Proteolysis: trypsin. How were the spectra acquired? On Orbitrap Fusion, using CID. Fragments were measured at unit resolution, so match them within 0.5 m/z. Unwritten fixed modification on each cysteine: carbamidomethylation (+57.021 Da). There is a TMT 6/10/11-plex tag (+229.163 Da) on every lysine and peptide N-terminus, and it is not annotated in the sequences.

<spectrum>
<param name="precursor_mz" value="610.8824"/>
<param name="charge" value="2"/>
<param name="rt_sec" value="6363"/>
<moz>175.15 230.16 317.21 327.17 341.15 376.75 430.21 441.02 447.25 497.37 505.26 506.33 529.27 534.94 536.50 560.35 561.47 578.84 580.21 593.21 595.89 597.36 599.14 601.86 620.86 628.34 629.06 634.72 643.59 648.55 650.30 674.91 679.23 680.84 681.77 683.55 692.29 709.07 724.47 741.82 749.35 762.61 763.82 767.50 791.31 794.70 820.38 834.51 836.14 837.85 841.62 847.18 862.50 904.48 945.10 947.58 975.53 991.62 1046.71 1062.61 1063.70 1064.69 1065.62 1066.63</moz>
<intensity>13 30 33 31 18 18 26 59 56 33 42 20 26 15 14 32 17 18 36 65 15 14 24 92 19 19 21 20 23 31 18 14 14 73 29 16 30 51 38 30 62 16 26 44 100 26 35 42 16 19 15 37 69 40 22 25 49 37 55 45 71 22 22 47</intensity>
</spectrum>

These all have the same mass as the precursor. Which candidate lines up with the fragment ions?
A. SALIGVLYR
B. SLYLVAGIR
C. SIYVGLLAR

C fits best.

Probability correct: 99%
Interpreted peaks:
  791.31 y7+
  601.86 parent-H2O++
  862.50 b6+
  593.21 b3+
  749.35 b5+
  1046.71 b8+
  975.53 b7+
  904.48 y8+
  317.21 b1+
  692.29 b4+
  529.27 y5+
  430.21 b2+
  628.34 y6+
  341.15 y3-H2O+
  175.15 y1+